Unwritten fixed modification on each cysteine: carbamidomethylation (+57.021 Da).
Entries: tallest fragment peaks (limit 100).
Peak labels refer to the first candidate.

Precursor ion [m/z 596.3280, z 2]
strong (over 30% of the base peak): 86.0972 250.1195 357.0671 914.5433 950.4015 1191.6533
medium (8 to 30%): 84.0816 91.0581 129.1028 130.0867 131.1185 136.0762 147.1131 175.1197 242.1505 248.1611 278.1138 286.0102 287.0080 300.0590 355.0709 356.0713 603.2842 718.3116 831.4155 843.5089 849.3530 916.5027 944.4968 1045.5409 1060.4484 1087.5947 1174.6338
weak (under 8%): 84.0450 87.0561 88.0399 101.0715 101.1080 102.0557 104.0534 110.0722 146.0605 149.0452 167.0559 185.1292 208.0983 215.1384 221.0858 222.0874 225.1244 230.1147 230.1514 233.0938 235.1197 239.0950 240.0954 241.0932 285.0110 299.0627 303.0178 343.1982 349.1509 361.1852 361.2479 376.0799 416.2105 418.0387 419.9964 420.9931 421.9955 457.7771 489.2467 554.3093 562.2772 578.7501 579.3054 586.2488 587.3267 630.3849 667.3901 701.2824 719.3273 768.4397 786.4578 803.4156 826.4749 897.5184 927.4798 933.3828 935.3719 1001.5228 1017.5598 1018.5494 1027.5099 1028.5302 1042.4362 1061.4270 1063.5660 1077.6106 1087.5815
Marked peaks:
y1 +K	147.11
y2 +T	248.16
y3 +L	361.25
y6 +PTA	630.38
y8 +GR	843.51
y9 +A	914.54
y9 2+	457.78
y10 +Y	1077.61
b2 +NY	278.11
b3 +A	349.15
b5 +GR	562.28
b8 +PTA	831.42
b8 2+	416.21
b9 +L	944.50
b10 +T	1045.54
y1-H2O	129.10
y1-NH3	130.09
y2-H2O	230.15
y8-NH3	826.47
y9-NH3	897.52
b9-NH3	927.48
b10-NH3	1028.53
a1	87.06
a2	250.12
a8	803.42
a9	916.50
parent-H2O 2+	587.33
parent	1191.65
imm. K-NH3	84.08
imm. L/I	86.10
imm. K	101.11
imm. Y	136.08
Ranking: {"NYAGRPTALTK": 0.99}
Mods: none | Elemental formula: C52H86N16O16 | Monoisotopic mass: 1190.6408 Da | Error: +0.6 ppm | Cleavages seen: 7 of 10 | Precursor neutral mass: 1190.641 Da | Stretches of unproven order: G4-R5, P6-A8

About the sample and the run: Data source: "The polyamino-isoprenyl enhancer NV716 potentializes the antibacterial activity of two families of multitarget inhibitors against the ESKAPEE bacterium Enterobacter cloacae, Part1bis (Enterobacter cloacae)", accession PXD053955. Derived from Enterobacter cloacae. Conditions of this sample: strain: ATCC 23355; material: cell lysate; extract: streptavidin enrichment of click-labelled proteins. Proteins were subjected to digestion with trypsin. The spectra were recorded on Q Exactive Plus. Peaks come from MaxQuant's processed lists, in which most multiply charged fragments are given as 1+.